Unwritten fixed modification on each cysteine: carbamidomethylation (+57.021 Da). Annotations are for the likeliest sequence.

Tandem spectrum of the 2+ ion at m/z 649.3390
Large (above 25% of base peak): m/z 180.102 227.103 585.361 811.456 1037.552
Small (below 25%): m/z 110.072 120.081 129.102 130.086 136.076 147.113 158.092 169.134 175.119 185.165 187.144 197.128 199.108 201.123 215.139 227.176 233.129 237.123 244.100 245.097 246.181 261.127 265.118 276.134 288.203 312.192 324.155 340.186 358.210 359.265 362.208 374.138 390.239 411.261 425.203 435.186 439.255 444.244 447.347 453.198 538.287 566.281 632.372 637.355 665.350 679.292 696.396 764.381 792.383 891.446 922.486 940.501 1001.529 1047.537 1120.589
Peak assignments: y_1-18 at 129.102; y_1-17 at 130.086; y_1 at 147.113; b_2-64 at 197.128; a_2 at 233.129; y_2 at 246.181; b_2 at 261.127; int PEP at 324.155; int PEI at 340.186; y_3 at 359.265; int M[Oxidation]PE at 374.138; int PEIV at 439.255; int PEPE at 453.198; int PEPEI at 566.281; y_5 at 585.361; int PEPEIV at 665.350; int PEPEPE at 679.292; y_6-18 at 696.396; y_7 at 811.456; y_8-18 at 922.486; y_8 at 940.501; y_9 at 1037.552; y_10-64 at 1120.589
First choice: IM[Oxidation]PEPEPEIVK
Confidence in the match: 99%
Lower-ranked matches: none
Mods: oxidation on M2; Theoretical neutral mass: 1296.6635 Da; Cleavages seen: 7 of 10; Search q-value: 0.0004; Precursor neutral mass: 1296.663 Da

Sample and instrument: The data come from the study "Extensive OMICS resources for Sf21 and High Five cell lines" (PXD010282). The study covers Spodoptera frugiperda and Trichoplusia ni. Sample details: strain: Sf21; material: cells; extract: tryptic peptides, high pH reversed-phase prefractionated; method: MaxQuant Andromeda peak list, HCD FTMS. Digest: trypsin. Fragment m/z values are singly charged equivalents where a charge could be assigned, and as recorded otherwise.